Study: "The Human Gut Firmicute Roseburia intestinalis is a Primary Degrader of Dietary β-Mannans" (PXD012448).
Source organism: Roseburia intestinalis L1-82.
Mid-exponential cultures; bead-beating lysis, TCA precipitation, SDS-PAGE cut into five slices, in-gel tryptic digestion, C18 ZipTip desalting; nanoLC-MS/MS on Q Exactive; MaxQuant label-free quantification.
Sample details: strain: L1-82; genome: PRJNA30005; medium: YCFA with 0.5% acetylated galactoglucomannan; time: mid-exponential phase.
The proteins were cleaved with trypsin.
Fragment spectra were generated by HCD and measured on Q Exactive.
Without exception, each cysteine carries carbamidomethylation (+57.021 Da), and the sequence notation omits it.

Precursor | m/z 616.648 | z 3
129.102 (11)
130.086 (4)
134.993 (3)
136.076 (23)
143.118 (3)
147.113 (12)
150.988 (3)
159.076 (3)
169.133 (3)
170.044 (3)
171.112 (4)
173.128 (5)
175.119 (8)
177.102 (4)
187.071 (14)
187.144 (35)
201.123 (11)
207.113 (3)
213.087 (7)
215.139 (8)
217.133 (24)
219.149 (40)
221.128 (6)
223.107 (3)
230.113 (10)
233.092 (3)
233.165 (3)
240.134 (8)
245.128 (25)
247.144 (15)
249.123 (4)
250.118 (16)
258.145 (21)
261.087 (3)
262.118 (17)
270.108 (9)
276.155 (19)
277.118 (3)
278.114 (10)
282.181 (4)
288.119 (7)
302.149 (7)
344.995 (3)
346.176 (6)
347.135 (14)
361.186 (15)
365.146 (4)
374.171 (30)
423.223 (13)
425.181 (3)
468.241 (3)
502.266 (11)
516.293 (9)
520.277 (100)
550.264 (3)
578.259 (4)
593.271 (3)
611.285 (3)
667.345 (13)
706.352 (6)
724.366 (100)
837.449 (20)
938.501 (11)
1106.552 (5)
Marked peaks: y1-H2O (129.10), y1-NH3 (130.09), Imm-Y (136.08), LG-CO internal (143.12), y1 (147.11), GE-CO internal (159.08), LG internal (171.11), SL-CO internal (173.13), GE internal (187.07), TI-CO internal (187.14), SL internal (201.12), TI internal (215.14), FP-CO internal (217.13), a2 (219.15), FP internal (245.13), b2 (247.14), FE-CO internal (249.12), NY-CO internal (250.12), y2-H2O (258.15), FN internal (262.12), GET-H2O internal (270.11), y2 (276.16), FE internal (277.12), NY internal (278.11), GET internal (288.12), GFP internal (302.15), NYS-H2O internal (347.14), b3 (361.19), NYS internal (365.15), PFE internal (374.17), y3 (423.22), FNY internal (425.18), y4-H2O (502.27), y4 (520.28), b5-H2O (593.27), b5 (611.29), y5 (667.35), b6-H2O (706.35), b6 (724.37), y7 (837.45), y8 (938.50), b10-H2O (1106.55)
Candidate: VFNYSLGETIGFPFEK
Assignment confidence: 0.99
Alternatives: -
Mods: none; Molecular formula: C89H126N18O25; Monoisotopic mass: 1846.9142 Da; Protein match: Cell envelope-like function transcriptional attenuator common domain protein (yvhJ, C7G773); Location: 293-308